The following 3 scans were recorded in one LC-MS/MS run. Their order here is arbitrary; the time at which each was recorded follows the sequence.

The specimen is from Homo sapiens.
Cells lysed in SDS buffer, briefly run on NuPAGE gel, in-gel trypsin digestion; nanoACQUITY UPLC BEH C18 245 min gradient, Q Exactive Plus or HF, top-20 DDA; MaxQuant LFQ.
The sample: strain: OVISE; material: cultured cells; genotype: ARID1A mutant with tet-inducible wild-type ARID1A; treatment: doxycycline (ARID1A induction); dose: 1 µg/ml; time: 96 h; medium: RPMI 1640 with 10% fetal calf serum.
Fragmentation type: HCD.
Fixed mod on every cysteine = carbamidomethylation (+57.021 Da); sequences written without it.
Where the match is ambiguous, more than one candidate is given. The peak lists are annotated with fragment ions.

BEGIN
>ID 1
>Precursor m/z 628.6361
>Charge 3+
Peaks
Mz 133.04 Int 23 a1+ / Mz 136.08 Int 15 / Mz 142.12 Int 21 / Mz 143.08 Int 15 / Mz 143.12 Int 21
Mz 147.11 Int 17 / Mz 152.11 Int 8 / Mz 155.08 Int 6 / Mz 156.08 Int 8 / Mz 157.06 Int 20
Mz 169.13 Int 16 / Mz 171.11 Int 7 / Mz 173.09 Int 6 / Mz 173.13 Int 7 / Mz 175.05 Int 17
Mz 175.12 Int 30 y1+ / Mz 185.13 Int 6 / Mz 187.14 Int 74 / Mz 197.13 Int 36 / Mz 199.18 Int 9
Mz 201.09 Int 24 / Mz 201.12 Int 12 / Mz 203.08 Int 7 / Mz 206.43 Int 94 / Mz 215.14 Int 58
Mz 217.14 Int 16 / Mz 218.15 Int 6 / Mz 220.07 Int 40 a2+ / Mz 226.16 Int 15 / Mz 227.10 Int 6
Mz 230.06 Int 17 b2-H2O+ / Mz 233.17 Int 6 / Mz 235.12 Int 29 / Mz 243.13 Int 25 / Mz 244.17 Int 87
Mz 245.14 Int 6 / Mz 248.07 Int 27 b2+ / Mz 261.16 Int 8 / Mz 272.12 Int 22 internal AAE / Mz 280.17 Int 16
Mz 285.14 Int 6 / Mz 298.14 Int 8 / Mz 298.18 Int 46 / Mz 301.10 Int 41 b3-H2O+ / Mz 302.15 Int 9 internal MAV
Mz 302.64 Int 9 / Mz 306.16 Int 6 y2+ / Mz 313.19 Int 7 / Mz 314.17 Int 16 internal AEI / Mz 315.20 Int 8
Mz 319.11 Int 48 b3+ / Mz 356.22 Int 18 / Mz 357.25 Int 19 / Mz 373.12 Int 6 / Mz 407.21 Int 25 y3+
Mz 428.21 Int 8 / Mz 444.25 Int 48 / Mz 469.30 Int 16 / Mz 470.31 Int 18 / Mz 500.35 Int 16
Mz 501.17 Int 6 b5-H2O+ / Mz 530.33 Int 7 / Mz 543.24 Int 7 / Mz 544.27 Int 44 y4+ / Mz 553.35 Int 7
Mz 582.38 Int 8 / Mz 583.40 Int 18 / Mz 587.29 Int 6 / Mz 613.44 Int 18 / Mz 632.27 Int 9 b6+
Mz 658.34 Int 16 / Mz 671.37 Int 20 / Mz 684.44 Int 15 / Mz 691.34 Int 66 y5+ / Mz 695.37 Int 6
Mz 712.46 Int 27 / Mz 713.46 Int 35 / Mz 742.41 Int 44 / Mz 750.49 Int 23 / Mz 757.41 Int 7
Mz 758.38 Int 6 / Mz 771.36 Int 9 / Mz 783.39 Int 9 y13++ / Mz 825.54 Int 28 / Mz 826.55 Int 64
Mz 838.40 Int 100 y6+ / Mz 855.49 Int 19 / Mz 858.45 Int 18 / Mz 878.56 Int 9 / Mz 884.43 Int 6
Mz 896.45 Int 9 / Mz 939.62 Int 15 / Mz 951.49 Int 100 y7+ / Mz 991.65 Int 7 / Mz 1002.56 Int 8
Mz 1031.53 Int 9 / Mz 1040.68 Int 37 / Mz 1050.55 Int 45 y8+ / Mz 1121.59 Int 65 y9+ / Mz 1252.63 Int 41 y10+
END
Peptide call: CSAAEIMAVLFFHTMR, confident, 99%
Another precursor seems to contribute: DDIQALDIFLANLPEAK (3+), giving y1+ 147.11, y2+ 218.15, y4+ 444.25, b5+ 543.24, y6+ 671.37, y7+ 742.41, y8+ 855.49, b8+ 884.43, y9+ 1002.56
RT (min): 235.1

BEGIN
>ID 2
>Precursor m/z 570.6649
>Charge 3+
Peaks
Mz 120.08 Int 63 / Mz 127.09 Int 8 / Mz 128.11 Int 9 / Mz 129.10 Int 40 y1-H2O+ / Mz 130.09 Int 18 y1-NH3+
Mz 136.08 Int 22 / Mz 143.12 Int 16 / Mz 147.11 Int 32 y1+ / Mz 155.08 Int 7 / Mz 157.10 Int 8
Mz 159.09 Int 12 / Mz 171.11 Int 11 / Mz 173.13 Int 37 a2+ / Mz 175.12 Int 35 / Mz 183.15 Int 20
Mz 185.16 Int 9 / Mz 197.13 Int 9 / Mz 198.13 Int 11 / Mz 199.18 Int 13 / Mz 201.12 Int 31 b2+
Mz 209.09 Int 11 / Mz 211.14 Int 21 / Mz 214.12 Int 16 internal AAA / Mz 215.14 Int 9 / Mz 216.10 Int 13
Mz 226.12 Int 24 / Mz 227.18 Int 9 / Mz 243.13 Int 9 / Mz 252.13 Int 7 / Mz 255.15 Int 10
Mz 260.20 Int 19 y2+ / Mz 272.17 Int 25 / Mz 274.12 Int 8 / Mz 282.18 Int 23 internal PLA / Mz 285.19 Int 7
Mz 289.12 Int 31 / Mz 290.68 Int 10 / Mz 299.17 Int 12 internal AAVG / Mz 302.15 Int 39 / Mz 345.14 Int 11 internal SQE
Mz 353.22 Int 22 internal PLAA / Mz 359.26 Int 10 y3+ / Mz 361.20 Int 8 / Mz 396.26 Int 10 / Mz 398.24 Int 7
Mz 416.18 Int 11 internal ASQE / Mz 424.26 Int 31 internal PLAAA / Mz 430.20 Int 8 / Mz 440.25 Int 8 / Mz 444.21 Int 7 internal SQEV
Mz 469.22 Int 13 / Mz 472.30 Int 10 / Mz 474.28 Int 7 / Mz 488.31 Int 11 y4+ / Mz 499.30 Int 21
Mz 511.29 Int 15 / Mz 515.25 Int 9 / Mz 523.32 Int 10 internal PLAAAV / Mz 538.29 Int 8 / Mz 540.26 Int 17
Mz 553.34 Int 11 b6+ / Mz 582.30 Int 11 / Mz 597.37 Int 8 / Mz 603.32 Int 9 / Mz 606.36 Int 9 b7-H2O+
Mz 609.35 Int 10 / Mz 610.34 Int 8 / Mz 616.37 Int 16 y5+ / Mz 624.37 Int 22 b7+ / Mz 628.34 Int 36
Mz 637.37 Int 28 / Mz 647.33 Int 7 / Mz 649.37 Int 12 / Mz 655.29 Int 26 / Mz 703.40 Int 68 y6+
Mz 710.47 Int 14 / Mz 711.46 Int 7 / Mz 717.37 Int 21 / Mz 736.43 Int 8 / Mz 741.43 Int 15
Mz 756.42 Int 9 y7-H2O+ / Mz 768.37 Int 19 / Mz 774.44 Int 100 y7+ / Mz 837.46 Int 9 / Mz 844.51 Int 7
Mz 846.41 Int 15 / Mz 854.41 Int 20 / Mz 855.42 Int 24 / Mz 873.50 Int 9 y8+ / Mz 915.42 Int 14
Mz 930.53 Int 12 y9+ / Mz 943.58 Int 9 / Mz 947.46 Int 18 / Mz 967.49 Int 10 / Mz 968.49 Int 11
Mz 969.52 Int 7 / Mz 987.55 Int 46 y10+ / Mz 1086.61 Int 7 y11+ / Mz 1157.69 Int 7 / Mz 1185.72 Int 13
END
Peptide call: LSPLAAAVGGVASQEVLK, confident, 99%
RT (min): 161.8

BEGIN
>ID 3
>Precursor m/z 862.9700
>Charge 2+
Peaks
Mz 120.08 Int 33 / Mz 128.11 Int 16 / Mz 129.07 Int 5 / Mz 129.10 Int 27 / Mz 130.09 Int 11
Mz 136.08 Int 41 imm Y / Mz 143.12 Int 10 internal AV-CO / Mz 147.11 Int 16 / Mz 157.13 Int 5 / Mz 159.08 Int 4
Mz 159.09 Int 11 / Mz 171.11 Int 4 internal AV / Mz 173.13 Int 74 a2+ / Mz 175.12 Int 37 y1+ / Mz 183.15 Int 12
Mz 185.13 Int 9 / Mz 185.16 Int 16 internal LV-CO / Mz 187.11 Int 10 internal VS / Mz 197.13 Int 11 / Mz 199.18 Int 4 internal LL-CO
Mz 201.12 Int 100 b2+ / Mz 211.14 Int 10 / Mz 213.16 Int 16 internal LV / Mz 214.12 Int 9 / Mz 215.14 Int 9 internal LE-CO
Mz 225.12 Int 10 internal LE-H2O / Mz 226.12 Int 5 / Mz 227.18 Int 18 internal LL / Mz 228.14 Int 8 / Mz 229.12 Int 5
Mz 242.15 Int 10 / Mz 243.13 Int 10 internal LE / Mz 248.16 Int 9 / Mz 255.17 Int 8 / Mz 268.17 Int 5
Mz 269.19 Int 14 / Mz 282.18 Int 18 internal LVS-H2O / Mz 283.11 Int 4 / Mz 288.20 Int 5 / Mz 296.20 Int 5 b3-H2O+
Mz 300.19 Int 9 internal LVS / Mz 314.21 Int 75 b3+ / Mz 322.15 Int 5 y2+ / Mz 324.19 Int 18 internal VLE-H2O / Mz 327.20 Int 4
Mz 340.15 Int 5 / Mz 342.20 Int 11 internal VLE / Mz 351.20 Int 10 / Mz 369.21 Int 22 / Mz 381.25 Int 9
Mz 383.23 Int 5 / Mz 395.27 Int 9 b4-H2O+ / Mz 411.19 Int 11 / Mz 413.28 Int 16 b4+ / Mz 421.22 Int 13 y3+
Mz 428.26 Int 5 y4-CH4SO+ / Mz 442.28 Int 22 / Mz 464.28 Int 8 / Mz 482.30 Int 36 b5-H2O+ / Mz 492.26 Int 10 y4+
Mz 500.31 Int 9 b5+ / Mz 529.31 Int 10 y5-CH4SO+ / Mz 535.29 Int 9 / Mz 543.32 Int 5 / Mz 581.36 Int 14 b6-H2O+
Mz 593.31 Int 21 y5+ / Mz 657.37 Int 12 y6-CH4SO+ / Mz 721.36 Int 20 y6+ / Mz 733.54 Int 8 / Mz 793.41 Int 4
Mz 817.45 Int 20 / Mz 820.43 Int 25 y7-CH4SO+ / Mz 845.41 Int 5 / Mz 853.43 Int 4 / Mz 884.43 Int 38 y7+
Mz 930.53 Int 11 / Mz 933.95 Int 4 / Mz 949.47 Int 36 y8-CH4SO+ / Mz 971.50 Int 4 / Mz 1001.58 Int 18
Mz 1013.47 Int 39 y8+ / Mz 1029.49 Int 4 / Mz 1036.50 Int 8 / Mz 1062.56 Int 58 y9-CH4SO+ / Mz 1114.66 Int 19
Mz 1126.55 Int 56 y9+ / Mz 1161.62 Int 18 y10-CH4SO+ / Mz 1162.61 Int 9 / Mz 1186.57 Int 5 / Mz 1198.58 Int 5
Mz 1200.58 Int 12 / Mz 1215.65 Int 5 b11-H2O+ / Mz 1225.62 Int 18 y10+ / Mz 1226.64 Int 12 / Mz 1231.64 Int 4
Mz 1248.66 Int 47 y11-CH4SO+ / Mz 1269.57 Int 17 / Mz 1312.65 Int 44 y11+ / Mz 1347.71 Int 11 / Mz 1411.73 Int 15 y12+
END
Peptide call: SLLVSVLEYQTAVM[Oxidation]R, confident, 99%
RT (min): 173.3